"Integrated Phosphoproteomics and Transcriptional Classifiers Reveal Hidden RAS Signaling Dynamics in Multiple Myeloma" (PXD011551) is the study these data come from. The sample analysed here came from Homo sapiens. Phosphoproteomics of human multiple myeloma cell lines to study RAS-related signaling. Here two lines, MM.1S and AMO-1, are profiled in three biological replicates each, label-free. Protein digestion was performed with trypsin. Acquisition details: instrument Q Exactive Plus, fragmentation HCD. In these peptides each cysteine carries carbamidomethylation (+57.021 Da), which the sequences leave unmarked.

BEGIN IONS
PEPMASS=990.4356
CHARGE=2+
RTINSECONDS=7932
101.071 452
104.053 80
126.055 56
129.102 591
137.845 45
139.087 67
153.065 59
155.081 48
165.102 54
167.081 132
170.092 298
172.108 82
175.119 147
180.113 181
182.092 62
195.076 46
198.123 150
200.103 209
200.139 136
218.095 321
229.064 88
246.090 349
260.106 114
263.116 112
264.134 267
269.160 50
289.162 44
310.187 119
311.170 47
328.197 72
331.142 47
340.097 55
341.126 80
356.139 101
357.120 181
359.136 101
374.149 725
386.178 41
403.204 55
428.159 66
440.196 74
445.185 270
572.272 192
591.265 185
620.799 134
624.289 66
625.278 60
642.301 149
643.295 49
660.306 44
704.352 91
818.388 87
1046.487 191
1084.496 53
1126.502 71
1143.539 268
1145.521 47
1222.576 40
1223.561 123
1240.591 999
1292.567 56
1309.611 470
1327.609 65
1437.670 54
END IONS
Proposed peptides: {"NMQAKS(ph)PPPMNLGMNNR": "99%"}
PTMs: phosphorylation on S6; Elemental formula: C77H131N26O27PS3; Calculated mass: 1978.8577 Da; Intensity explained: 68%; Bonds covered: 12 of 16; From protein: Myocyte-specific enhancer factor 2C (MEF2C, Q06413); Species: Homo sapiens; Order not fixed by the main ion series: N1-M2, K5-S6, P9-M10, G13-M14
Explained peaks:
175.119,y1
289.162,y2
403.204,y3
591.265,y5
704.352,y6
818.388,y7
1046.487,y9
1143.539,y10
572.272,y10++
1240.591,y11
620.799,y11++
246.090,b2
374.149,b3
445.185,b4
386.178,y3-NH3
1126.502,y10-NH3
1223.561,y11-NH3
1309.611,y12-H3PO4
229.064,b2-NH3
356.139,b3-H2O
357.120,b3-NH3
428.159,b4-NH3
642.301,b6-H3PO4
218.095,a2
172.108,internal QA-CO
200.103,internal QA
200.139,internal AK
260.106,internal MQ
328.197,internal QAK
331.142,internal MQA
440.196,internal PPMN
101.071,Imm-Q
104.053,Imm-M